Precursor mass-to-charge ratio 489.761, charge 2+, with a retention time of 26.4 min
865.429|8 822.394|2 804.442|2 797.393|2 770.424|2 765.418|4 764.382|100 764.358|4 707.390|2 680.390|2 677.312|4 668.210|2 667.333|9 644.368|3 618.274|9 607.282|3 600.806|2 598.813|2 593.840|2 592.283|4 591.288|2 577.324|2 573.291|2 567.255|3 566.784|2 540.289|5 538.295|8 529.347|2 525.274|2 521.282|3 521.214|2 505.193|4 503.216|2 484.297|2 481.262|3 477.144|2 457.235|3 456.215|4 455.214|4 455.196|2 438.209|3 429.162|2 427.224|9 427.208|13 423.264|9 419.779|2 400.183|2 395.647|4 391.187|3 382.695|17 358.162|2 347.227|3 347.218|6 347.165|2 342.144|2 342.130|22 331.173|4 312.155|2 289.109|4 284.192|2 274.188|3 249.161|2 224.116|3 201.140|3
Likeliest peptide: LTPEDIYK 99%
Molecular formula: C45H71N9O15 | Matched intensity: 54% | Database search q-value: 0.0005 | Source protein: Phosphate ABC transporter, phosphate-binding protein (BruAb1_2113, Q57AC5) | Residues: 128-135 | Precursor neutral mass: 977.507 Da | Residues whose order the peaks leave open: I6-K8
Ion assignments:
865.429|8(y7+) 822.394|2(unassigned) 804.442|2(unassigned) 797.393|2(unassigned) 770.424|2(unassigned) 765.418|4(unassigned) 764.382|100(y6+) 764.358|4(unassigned) 707.390|2(unassigned) 680.390|2(unassigned) 677.312|4(unassigned) 668.210|2(unassigned) 667.333|9(y5+) 644.368|3(unassigned) 618.274|9(int PEDIY) 607.282|3(unassigned) 600.806|2(unassigned) 598.813|2(unassigned) 593.840|2(unassigned) 592.283|4(unassigned) 591.288|2(unassigned) 577.324|2(unassigned) 573.291|2(unassigned) 567.255|3(unassigned) 566.784|2(unassigned) 540.289|5(unassigned) 538.295|8(y4+) 529.347|2(unassigned) 525.274|2(unassigned) 521.282|3(unassigned) 521.214|2(unassigned) 505.193|4(unassigned) 503.216|2(unassigned) 484.297|2(unassigned) 481.262|3(unassigned) 477.144|2(unassigned) 457.235|3(unassigned) 456.215|4(unassigned) 455.214|4(int PEDI) 455.196|2(unassigned) 438.209|3(unassigned) 429.162|2(unassigned) 427.224|9(unassigned) 427.208|13(unassigned) 423.264|9(y3+) 419.779|2(unassigned) 400.183|2(unassigned) 395.647|4(unassigned) 391.187|3(unassigned) 382.695|17(y6++) 358.162|2(int EDI) 347.227|3(unassigned) 347.218|6(unassigned) 347.165|2(unassigned) 342.144|2(unassigned) 342.130|22(int PED) 331.173|4(unassigned) 312.155|2(unassigned) 289.109|4(unassigned) 284.192|2(a3+) 274.188|3(unassigned) 249.161|2(unassigned) 224.116|3(unassigned) 201.140|3(unassigned)

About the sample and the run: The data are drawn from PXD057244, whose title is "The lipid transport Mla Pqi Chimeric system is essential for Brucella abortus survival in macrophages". The sample was sourced from Brucella abortus. Recorded for this sample: material: cell lysate; extract: Strep-tag affinity pull-down of MpcA (MagStrep XT beads). Protein digestion was performed with trypsin. Instrument = timsTOF Pro.